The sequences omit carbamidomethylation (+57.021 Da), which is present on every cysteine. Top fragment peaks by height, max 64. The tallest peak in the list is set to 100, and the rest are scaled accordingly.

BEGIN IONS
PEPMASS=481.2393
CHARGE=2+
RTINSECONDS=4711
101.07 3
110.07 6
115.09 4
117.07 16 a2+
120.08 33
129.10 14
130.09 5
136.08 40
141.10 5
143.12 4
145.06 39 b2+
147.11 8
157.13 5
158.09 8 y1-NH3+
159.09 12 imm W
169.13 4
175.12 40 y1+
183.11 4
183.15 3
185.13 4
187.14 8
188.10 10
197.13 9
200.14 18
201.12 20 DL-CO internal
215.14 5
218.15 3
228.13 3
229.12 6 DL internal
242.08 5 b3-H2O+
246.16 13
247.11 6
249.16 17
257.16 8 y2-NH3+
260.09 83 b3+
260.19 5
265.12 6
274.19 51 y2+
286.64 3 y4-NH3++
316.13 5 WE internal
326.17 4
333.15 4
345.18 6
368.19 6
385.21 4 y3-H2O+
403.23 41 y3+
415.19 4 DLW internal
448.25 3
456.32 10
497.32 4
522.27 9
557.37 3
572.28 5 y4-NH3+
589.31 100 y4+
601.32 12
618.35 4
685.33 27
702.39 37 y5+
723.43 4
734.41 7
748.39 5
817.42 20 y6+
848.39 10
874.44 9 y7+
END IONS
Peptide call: SGDLWEVR
Match confidence: almost certain, 99%
Could also be: none
Molecular formula: C42H64N12O14
Matched intensity: 59%
Backbone bonds with an ion: 7 of 7
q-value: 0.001
Termini: one end was not made by the enzyme

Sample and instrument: Species sampled: Dreissena rostriformis bugensis. Sample details: material: digestive gland. Digest: trypsin. Run on Q Exactive HF-X.